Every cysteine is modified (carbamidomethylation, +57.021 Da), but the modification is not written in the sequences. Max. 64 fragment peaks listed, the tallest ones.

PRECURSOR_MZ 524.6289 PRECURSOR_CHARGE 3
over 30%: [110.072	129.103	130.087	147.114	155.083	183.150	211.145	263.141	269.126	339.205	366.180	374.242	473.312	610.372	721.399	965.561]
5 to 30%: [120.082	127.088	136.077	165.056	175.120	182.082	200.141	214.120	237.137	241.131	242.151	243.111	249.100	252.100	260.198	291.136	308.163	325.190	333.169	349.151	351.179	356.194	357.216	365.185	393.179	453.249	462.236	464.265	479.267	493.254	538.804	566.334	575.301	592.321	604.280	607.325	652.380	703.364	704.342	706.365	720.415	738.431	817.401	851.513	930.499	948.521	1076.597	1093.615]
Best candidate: PGNPLQNLQHVNLK
P(correct): 99%
Close rivals: none close
Elemental formula: C69H114N22O20 | Theoretical neutral mass: 1570.8580 Da | Intensity explained: 76% | Backbone bonds with an ion: 12 of 13 | Taxon: Homo sapiens | Order not fixed by the main ion series: P1-G2
Peaks accounted for:
y1 147.114
y2 260.198
y3 374.242
y4 473.312
y5 610.372
y6 738.431
y7 851.513
y8 965.561
y9 1093.615
y11++ 652.380
b2 155.083
b3 269.126
b4 366.180
b5 479.267
b6 607.325
y1-H2O 129.103
y1-NH3 130.087
y3-NH3 357.216
y6-NH3 721.399
y9-NH3 1076.597
y9-NH3++ 538.804
b3-NH3 252.100
b4-NH3 349.151
b5-NH3 462.236
b7-NH3 704.342
a2 127.088
a3 241.131
PL-CO internal 183.150
PL internal 211.145
VN internal 214.120
HV internal 237.137
LQ internal 242.151
QN internal 243.111
NPL internal 325.190
PLQ internal 339.205
HVN internal 351.179
LQN internal 356.194
NPLQ internal 453.249
HVNL internal 464.265
NLQH internal 493.254
PLQNL internal 566.334
imm(H) 110.072

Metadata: The material is from Homo sapiens. The digestion used trypsin. Method used for fragmentation: HCD.